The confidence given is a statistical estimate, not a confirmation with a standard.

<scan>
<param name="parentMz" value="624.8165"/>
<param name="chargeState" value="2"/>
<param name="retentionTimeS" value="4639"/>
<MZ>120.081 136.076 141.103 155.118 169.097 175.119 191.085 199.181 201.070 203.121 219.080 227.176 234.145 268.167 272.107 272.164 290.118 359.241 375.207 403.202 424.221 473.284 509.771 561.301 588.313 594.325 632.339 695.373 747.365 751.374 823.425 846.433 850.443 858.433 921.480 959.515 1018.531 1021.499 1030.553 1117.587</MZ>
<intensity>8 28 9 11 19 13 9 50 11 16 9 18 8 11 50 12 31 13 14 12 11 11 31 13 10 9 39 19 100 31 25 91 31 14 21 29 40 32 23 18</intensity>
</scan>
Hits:
1) MSALVDASDALR	near certain, 99%
Modified residues: none | Chemical formula: C51H89N15O19S | Precursor mass error: +0.4 ppm | Cleavages seen: 9 of 11 | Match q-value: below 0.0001 | From protein: Probable molybdenum cofactor guanylyltransferase (mobA, P9WJQ9) | Observed mass: 1247.618 Da
Fragment matches: y1 at 175.119 | a2 at 191.085 | b2-18 at 201.070 | b2 at 219.080 | b3-18 at 272.107 | b3 at 290.118 | y3 at 359.241 | a4 at 375.207 | b4 at 403.202 | y5 at 561.301 | y6 at 632.339 | y7 at 747.365 | y8 at 846.433 | y9 at 959.515 | y10 at 1030.553 | y11 at 1117.587
Another precursor seems to contribute: ILYYTGINYK, charge 2, m/z 624.34; its peaks: b2 at 227.176 | y3 at 424.221 | y5 at 594.325 | y6 at 695.373 | y7 at 858.433 | y8 at 1021.499

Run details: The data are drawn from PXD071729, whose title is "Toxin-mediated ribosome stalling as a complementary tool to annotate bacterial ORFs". In terms of species, the sample is from Mycobacterium tuberculosis H37Rv. The enzyme used for digestion was trypsin. Spectra from Orbitrap Eclipse.